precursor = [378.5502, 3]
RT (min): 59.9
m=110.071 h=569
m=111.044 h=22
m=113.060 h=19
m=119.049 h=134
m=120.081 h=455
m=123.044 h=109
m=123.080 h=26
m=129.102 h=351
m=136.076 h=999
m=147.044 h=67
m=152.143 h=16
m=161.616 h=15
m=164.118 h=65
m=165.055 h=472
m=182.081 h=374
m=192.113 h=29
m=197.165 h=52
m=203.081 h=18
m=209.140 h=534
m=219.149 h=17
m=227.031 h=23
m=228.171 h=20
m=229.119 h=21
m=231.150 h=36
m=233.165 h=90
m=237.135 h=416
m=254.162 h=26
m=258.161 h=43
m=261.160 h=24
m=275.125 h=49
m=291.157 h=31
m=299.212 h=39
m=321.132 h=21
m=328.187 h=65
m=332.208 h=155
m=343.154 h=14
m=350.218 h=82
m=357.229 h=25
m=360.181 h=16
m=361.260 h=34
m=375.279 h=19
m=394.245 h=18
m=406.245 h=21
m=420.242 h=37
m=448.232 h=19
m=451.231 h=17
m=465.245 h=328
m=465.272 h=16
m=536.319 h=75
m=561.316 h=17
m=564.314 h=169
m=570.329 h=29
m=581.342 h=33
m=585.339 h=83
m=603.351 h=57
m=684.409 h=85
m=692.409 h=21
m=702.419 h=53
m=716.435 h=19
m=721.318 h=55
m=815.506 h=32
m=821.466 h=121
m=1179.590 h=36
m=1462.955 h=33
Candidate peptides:
1. HVIDVKFLY, very strong
Modifications: none
Molecular formula: C56H84N12O13
Calculated monoisotopic mass: 1132.6281 Da
Precursor error: +0.6 ppm
Explained intensity: 66%
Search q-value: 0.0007
From protein: DNA damage-binding protein 1 (DDB1, Q16531)
Protein positions: 163-171
Taxon: Homo sapiens
Order not shown by the fragments: H1-V2
Fragment assignments: {"136.076": "immonium Y", "110.071": "immonium H", "209.140": "a2", "120.081": "immonium F", "237.135": "b2", "182.081": "y1", "465.245": "b4", "564.314": "b5", "332.208": "b3-H2O", "821.466": "b7-H2O", "233.165": "internal-FL-CO", "350.218": "b3", "536.319": "a5", "328.187": "internal-VID", "420.242": "b7(2+)", "570.329": "y4", "261.160": "internal-FL", "692.409": "b6", "229.119": "internal-ID", "228.171": "internal-VK"}

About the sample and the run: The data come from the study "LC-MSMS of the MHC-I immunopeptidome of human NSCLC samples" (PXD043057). Derived from Homo sapiens. Protease digestion: not performed. Data were collected on orbitrap.